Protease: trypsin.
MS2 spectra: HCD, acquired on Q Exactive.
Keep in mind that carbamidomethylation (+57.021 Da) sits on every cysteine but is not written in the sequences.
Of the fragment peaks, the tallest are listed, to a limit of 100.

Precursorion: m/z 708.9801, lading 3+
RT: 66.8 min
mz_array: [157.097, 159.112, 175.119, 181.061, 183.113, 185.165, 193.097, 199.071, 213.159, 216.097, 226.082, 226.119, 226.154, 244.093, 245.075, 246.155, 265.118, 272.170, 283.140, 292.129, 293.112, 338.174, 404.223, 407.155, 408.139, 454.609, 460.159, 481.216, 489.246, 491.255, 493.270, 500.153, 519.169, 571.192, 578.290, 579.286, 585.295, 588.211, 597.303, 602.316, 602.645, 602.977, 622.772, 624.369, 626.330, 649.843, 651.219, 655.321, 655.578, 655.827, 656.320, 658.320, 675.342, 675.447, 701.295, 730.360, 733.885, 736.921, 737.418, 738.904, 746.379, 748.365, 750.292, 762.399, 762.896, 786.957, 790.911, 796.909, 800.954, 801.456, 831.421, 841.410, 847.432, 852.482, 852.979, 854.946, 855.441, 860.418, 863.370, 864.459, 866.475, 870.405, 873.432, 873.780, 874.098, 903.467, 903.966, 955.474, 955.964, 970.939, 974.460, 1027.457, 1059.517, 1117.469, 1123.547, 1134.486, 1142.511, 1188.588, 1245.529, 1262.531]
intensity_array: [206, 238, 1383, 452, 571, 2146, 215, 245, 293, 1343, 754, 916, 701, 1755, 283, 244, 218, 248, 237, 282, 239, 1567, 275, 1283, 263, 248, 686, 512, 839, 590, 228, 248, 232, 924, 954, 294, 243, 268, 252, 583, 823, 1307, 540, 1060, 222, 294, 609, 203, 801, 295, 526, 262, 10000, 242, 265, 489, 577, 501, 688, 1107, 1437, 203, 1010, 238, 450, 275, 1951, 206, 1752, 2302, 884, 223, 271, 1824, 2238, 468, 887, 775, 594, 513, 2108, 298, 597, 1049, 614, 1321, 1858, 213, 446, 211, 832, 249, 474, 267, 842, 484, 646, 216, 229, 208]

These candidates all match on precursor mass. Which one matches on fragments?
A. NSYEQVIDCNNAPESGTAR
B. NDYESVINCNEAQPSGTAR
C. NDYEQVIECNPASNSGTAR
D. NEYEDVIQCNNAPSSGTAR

Option: D; peptide: NEYEDVIQCNNAPSSGTAR. Count of matched b and y ions: 4 for A, 4 for B, 7 for C and 17 for D.

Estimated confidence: 0.99
What each peak is: [(175.119, "y1"), (246.155, "y2"), (404.223, "y4"), (491.255, "y5"), (578.290, "y6"), (675.342, "y7"), (338.174, "y7(2+)"), (746.379, "y8"), (860.418, "y9"), (974.460, "y10"), (1134.486, "y11"), (1262.531, "y12"), (244.093, "b2"), (407.155, "b3"), (651.219, "b5"), (750.292, "b6"), (863.370, "b7"), (658.320, "y7-17"), (1117.469, "y11-17"), (1245.529, "y12-17"), (622.772, "y12-18(2+)"), (226.082, "b2-18"), (519.169, "b4-17"), (216.097, "a2"), (283.140, "internal-NAP"), (408.139, "internal-YED"), (460.159, "internal-CNNA")]